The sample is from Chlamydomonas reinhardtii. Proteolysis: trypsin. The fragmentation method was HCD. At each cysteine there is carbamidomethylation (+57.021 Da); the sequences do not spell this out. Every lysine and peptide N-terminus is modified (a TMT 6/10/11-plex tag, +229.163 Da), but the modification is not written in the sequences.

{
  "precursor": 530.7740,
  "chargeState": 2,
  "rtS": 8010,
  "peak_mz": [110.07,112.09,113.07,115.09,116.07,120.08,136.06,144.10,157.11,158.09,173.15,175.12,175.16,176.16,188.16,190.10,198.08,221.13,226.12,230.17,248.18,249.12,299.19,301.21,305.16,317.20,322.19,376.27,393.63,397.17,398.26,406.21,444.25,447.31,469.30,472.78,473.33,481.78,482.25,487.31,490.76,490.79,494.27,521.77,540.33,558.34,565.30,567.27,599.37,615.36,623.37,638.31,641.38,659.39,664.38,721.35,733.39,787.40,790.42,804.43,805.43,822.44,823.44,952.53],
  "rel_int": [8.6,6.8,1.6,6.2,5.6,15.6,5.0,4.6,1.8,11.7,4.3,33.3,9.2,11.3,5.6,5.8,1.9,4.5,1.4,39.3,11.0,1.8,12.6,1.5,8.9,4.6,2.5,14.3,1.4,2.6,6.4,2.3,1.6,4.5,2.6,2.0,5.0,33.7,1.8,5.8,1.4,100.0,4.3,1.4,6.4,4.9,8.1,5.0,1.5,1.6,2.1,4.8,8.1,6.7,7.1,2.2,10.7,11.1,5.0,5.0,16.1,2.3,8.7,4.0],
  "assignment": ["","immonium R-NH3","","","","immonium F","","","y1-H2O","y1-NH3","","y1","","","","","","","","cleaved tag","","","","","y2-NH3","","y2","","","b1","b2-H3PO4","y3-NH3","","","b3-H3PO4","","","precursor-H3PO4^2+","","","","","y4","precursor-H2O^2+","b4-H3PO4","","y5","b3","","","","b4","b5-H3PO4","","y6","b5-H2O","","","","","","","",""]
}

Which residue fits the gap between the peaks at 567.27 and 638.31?
Observed difference: 71.04. Matching residue: alanine (A). Residue mass: 71.04.

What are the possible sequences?
  S(+79.97)VAATFR | very high

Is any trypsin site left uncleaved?
There are none.